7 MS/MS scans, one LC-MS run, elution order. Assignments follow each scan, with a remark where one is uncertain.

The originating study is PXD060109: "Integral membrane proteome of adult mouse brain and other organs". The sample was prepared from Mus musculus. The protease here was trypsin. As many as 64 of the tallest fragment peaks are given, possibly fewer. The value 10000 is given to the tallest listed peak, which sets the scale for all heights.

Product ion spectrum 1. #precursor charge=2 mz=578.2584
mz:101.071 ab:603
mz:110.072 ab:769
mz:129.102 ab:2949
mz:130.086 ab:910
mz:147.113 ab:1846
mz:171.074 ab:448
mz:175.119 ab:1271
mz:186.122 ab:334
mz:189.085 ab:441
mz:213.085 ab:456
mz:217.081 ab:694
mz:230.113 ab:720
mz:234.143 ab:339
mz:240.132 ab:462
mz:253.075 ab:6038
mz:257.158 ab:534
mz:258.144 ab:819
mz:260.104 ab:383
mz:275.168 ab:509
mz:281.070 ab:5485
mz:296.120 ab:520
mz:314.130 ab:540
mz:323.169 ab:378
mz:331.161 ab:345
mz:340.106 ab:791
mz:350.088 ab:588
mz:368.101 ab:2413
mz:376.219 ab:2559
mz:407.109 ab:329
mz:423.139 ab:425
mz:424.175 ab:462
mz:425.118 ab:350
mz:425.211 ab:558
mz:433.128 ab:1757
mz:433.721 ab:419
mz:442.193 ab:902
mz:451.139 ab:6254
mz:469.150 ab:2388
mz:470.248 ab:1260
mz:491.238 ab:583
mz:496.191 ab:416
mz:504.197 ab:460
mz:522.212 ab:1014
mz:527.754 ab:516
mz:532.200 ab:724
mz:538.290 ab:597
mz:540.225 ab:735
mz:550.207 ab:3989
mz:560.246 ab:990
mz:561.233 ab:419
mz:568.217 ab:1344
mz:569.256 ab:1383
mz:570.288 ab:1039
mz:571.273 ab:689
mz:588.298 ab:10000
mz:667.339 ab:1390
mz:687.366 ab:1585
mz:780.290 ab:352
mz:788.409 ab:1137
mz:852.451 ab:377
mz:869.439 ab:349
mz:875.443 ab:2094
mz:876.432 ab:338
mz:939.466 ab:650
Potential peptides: {"C[Pyro-carbamidomethyl]HSTVPDTQK": "75%"}
Observed mass: 1154.502 Da
Assigned peaks: imm Q (101.071) | imm H (110.072) | y1-H2O (129.102) | y1-NH3 (130.086) | y1 (147.113) | int ST-H2O (171.074) | int ST (189.085) | int PD (213.085) | int DT (217.081) | int TQ (230.113) | a2 (253.075) | y2-NH3 (258.144) | y2 (275.168) | b2 (281.070) | a3 (340.106) | b3-H2O (350.088) | b3 (368.101) | y3 (376.219) | int HSTV (425.211) | int PDTQ (442.193) | b4-H2O (451.139) | b4 (469.150) | a5 (540.225) | b5-H2O (550.207) | b5 (568.217) | precursor-H2O++ (569.256) | y5-H2O (570.288) | y5-NH3 (571.273) | y5 (588.298) | y6 (687.366) | b7 (780.290) | y7 (788.409) | y8 (875.443)

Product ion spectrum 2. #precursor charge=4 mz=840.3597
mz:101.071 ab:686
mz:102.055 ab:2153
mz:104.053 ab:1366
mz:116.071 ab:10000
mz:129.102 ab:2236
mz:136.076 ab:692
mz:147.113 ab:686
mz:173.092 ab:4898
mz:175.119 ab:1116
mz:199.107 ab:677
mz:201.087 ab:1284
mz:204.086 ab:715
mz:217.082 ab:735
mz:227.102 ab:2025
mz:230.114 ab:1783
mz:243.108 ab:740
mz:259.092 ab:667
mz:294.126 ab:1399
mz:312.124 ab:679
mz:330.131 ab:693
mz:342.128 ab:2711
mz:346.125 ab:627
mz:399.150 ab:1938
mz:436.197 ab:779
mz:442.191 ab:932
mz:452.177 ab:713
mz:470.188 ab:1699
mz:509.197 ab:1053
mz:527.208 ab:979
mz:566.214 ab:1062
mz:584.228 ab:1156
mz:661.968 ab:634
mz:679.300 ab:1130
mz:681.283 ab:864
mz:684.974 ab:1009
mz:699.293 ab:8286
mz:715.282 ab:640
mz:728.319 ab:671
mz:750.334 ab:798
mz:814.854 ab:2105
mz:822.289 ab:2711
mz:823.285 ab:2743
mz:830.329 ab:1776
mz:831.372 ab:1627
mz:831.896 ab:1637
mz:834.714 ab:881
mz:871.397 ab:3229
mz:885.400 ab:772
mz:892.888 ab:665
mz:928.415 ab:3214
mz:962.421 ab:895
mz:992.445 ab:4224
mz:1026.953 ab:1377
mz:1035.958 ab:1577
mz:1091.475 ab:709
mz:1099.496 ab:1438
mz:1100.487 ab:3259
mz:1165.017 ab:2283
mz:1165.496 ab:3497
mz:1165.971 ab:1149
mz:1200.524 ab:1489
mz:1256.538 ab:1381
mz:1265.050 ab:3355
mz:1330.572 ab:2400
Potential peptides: {"KAPESQEDEEERAELNQSEEAEMPEN[Deamidated]GAGGP": "90%"}
Error: +1.0 ppm
Observed mass: 3357.410 Da
Order not shown by the fragments: K1-D8, E9-A13, P24-A28
Assigned peaks: imm Q (101.071) | imm E (102.055) | imm M (104.053) | y1 (116.071) | y2 (173.092) | int PE-CO (199.107) | int AE (201.087) | int ES (217.082) | int PE (227.102) | y3 (230.114) | int NQ (243.108) | int EE (259.092) | int EEA (330.131) | int PEN[Deamidated] (342.128) | int SEE (346.125) | int PEN[Deamidated]G (399.150) | int PESQ (442.191) | int PEN[Deamidated]GA (470.188) | int PEN[Deamidated]GAG (527.208) | y7-H2O (584.228) | b17+++ (661.968) | y8-H2O (681.283) | y8 (699.293) | b13++ (750.334) | b14++ (814.854) | y9 (830.329) | b15++ (871.397) | b8 (885.400) | b16++ (928.415) | b17++ (992.445) | b18-H2O++ (1026.953) | b18++ (1035.958) | b19-H2O++ (1091.475) | b19++ (1100.487) | b20++ (1165.017) | b21++ (1200.524) | b22-NH3++ (1256.538) | b22++ (1265.050) | b23++ (1330.572)

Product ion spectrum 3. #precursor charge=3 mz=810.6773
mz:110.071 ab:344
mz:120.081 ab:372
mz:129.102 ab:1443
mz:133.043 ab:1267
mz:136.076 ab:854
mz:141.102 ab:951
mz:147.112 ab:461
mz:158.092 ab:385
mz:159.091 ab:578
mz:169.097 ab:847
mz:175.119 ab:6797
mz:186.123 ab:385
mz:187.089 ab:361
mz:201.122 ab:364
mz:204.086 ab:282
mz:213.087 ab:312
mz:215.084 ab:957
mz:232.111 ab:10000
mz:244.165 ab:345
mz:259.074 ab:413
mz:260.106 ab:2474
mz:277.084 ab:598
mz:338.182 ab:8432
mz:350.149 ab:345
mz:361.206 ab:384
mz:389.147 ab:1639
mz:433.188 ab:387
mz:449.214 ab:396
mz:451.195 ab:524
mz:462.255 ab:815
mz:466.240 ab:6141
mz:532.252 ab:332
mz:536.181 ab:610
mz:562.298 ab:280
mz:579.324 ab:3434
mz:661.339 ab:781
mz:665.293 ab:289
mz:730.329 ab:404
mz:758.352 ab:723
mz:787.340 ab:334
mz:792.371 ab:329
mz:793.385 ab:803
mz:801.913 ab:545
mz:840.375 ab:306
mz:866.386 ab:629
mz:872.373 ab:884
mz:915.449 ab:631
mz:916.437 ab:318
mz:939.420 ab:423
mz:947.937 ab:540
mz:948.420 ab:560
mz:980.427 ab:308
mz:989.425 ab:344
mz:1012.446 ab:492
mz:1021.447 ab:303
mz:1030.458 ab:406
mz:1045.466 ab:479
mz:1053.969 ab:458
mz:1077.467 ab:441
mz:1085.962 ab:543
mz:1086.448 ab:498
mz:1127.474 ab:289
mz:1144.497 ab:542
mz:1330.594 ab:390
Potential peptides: {"C[Carbamidomethyl]VEM[Oxidation]YTDGKWNDKGC[Trioxidation]LQYR": "90%"}
Error: +0.6 ppm
Observed mass: 2429.010 Da
Order not shown by the fragments: C1-V2, T6-D7, G8-K9, D12-K13
Assigned peaks: a1 (133.043) | imm Y (136.076) | y1-NH3 (158.092) | imm W (159.091) | y1 (175.119) | int GK (186.123) | a2 (232.111) | int EM[Oxidation]-H2O (259.074) | b2 (260.106) | int EM[Oxidation] (277.084) | y2 (338.182) | b3 (389.147) | y3-NH3 (449.214) | y3 (466.240) | b4 (536.181) | y4-NH3 (562.298) | y4 (579.324) | y5 (730.329) | y12++ (758.352) | y6 (787.340) | y14++ (866.386) | y15-NH3++ (939.420) | y15++ (947.937) | y8-H2O (1012.446) | y16++ (1021.447) | y8 (1030.458) | y17++ (1085.962) | y9-NH3 (1127.474) | y9 (1144.497) | y10 (1330.594)

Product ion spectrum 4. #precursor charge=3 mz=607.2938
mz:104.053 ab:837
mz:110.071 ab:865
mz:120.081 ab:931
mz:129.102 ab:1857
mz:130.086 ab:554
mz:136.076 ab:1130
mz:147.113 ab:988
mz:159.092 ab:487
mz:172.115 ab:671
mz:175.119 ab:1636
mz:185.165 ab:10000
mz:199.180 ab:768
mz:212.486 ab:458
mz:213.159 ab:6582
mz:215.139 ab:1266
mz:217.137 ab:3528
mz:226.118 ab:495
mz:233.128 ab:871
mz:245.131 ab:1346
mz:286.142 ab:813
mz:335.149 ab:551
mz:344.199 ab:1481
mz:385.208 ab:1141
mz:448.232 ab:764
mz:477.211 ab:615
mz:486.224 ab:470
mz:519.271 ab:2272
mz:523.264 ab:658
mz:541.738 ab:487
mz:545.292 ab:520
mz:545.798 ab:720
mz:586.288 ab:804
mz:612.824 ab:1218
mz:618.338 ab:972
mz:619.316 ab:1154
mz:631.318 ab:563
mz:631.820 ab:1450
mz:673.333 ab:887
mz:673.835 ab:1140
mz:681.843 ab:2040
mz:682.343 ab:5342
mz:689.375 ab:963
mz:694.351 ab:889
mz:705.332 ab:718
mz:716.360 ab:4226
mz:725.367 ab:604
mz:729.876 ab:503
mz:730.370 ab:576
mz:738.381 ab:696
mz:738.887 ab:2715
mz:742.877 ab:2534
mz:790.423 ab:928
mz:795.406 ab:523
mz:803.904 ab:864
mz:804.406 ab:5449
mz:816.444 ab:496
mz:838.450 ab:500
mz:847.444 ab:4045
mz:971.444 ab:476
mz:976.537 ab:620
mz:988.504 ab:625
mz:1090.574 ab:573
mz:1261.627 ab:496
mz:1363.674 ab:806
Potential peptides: {"TSM[Oxidation]PYTDAVIH[Carbamidomethyl]EVQR": "30%", "TSM[Oxidation]PYTDAVIHE[Carbamidomethyl]VQR": "5%"}
Observed mass: 1818.860 Da
Assigned peaks (first sequence): imm M (104.053) | imm H (110.071) | imm Y (136.076) | y1 (175.119) | y10++ (612.824) | y11++ (694.351) | y5 (725.367) | y12++ (742.877) | y6 (838.450)

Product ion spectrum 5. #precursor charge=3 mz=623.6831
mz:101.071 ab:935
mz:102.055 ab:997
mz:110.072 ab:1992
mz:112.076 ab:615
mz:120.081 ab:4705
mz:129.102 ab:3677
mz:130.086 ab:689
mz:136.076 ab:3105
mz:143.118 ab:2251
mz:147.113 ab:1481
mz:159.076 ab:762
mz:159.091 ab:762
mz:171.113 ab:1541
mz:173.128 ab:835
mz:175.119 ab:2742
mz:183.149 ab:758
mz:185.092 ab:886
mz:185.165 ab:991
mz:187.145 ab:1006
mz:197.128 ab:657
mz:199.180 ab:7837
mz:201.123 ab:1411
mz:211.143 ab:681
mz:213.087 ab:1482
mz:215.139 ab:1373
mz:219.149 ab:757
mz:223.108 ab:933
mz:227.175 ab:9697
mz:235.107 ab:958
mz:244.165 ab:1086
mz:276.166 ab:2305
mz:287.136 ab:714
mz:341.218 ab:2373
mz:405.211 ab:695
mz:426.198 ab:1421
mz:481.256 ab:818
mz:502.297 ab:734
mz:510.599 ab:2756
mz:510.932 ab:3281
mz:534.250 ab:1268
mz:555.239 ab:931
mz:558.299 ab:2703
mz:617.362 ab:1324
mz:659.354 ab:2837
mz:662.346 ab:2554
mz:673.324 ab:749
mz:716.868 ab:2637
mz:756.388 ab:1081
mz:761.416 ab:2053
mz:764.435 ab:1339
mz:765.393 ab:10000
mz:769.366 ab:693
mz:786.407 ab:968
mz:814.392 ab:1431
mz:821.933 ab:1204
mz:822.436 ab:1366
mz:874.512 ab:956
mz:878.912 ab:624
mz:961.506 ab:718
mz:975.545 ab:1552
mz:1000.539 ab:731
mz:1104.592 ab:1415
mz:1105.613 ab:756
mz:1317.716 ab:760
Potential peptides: {"LLIPDGK[Formyl]ETLVKEETR": "90%"}
Error: +1.1 ppm
Observed mass: 1868.027 Da
Order not shown by the fragments: G6-K7, T9-L10
Assigned peaks: imm E (102.055) | y1 (175.119) | int IP-CO (183.149) | int PD-CO (185.092) | int TL-CO (187.145) | int TL-H2O (197.128) | a2 (199.180) | int IP (211.143) | int PD (213.087) | int TL (215.139) | b2 (227.175) | y2 (276.166) | y3 (405.211) | int PDGK[Formyl] (426.198) | y13+++ (510.599) | y13+++ iso1 (510.932) | y4 (534.250) | int PDGK[Formyl]E (555.239) | y11++ (659.354) | y5 (662.346) | y12++ (716.868) | y13-H2O++ (756.388) | y6 (761.416) | y13++ (765.393) | y14++ (821.933) | y14++ iso1 (822.436) | y8 (975.545) | y9 (1104.592)

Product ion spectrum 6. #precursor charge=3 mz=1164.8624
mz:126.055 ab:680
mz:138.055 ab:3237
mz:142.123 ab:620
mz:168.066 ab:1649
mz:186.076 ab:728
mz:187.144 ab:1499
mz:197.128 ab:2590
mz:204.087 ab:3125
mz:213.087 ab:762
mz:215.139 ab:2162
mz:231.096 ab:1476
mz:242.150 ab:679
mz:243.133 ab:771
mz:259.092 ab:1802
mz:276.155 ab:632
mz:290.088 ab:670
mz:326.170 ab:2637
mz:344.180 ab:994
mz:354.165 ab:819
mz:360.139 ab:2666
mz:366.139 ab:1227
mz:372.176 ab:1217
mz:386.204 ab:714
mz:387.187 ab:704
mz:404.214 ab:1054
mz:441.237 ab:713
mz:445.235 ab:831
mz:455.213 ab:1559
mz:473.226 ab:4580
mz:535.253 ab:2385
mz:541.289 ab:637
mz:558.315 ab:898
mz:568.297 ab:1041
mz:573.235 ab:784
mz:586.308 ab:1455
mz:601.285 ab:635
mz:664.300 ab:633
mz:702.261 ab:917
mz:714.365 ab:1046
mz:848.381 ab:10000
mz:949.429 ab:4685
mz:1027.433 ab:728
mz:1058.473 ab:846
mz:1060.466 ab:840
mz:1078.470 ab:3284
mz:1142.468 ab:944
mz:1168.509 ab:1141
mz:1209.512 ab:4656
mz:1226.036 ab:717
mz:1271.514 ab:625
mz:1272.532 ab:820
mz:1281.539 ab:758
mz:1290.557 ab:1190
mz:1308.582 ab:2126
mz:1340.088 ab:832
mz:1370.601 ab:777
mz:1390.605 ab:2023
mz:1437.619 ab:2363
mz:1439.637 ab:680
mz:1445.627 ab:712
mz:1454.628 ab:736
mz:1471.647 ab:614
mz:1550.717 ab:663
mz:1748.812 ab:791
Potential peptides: {"LTEELQTVENGYHDN[Deamidated]PTLEVMETPSEMQEK": "80%", "LTEELQTVEN[Deamidated]GYHDNPTLEVMETPSEMQEK": "10%"}
Observed mass: 3491.565 Da
Assigned peaks (first sequence): a2 (187.144) | b2-H2O (197.128) | int N[Deamidated]P (213.087) | b2 (215.139) | int TE (231.096) | int LQ (242.150) | int EL (243.133) | int EE (259.092) | y2 (276.155) | b3-H2O (326.170) | b3 (344.180) | int EEL-H2O (354.165) | int TEE (360.139) | int EEL (372.176) | y3-H2O (386.204) | y3-NH3 (387.187) | y3 (404.214) | int PTLE (441.237) | b4-H2O (455.213) | b4 (473.226) | y4 (535.253) | a5 (558.315) | b5-H2O (568.297) | int PSEMQ (573.235) | b5 (586.308) | y5 (664.300) | b6 (714.365) | y7 (848.381) | y8 (949.429) | y18++ (1058.473) | y9-H2O (1060.466) | y9 (1078.470) | y20++ (1168.509) | y10 (1209.512) | y22-NH3++ (1281.539) | y11-H2O (1290.557) | y11 (1308.582) | y12 (1437.619) | y25-NH3++ (1445.627) | y13 (1550.717) | y15 (1748.812)

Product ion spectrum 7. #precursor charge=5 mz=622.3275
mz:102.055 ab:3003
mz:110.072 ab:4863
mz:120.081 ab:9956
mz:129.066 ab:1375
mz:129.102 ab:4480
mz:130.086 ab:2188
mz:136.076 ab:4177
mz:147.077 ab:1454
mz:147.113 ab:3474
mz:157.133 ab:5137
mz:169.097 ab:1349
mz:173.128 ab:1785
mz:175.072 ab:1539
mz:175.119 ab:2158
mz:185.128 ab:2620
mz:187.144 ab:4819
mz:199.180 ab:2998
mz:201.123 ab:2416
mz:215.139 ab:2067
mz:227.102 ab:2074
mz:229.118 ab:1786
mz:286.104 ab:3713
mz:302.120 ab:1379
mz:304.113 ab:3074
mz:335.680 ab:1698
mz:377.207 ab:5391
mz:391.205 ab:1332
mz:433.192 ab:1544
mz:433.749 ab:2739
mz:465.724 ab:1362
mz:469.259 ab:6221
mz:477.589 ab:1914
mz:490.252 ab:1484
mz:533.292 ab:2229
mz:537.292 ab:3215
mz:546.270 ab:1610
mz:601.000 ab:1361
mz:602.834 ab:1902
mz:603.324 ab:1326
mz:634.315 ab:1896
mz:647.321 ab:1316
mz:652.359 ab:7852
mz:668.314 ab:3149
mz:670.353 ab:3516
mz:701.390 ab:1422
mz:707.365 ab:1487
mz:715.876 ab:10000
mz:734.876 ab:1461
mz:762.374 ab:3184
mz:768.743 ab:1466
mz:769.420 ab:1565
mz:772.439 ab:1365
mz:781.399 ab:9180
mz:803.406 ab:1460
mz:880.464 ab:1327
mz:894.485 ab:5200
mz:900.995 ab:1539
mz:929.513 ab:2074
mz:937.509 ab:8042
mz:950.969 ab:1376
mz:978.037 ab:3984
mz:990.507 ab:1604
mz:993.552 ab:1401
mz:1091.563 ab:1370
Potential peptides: {"LLSH[Carbamidomethyl]C[Carbamidomethyl]LLVTLASHHPADFTPAVHASLDK": "25%", "[Carbamidomethyl]-LLSHC[Carbamidomethyl]LLVTLASHHPADFTPAVHASLDK": "10%"}
Observed mass: 3106.601 Da
Assigned peaks (first sequence): imm H (110.072) | imm F (120.081) | y1-H2O (129.102) | y1-NH3 (130.086) | y1 (147.113) | int LA-CO (157.133) | int PA (169.097) | int LS-CO (173.128) | int LA (185.128) | int TL-CO (187.144) | a2 (199.180) | int LS (201.123) | int TL (215.139) | int LD (229.118) | y6++ (335.680) | b6++ (391.205) | int ASHH (433.192) | y9++ (469.259) | y14+++ (490.252) | y5 (533.292) | b16+++ (603.324) | y18+++ (634.315) | b5 (668.314) | y6 (670.353) | y14++ (734.876) | y7 (769.420) | b6 (781.399) | y15++ (803.406) | b7 (894.485) | y9 (937.509) | y18++ (950.969) | b8 (993.552)